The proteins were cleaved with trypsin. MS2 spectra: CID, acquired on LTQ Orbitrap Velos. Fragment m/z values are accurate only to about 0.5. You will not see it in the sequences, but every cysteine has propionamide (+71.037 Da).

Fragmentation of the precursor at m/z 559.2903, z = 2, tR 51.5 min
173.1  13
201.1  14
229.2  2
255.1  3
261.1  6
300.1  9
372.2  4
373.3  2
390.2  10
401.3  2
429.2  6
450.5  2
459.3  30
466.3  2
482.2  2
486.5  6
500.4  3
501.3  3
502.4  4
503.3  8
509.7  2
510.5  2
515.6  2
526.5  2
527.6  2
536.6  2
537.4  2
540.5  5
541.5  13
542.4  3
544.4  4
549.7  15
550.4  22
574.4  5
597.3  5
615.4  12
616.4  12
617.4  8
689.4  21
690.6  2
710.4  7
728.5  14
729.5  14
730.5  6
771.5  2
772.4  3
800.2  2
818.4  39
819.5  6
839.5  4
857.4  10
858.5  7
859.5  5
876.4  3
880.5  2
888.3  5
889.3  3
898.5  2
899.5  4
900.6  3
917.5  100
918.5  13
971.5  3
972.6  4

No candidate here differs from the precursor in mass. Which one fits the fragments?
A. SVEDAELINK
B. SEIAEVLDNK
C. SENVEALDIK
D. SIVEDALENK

It's D: SIVEDALENK.

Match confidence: 0.99
Peak identities:
173.1: a2
201.1: b2
261.1: y2
300.1: b3
372.2: y3-H2O
390.2: y3
429.2: b4
459.3: y8(2+)
503.3: y4
544.4: b5
550.4: precursor-H2O(2+)
574.4: y5
597.3: b6-H2O
615.4: b6
689.4: y6
690.6: y6 iso1
710.4: b7-H2O
728.5: b7
818.4: y7
819.5: y7 iso1
839.5: b8-H2O
857.4: b8
858.5: b8 iso1
899.5: y8-H2O
900.6: y8-H2O iso1
917.5: y8
918.5: y8 iso1
971.5: b9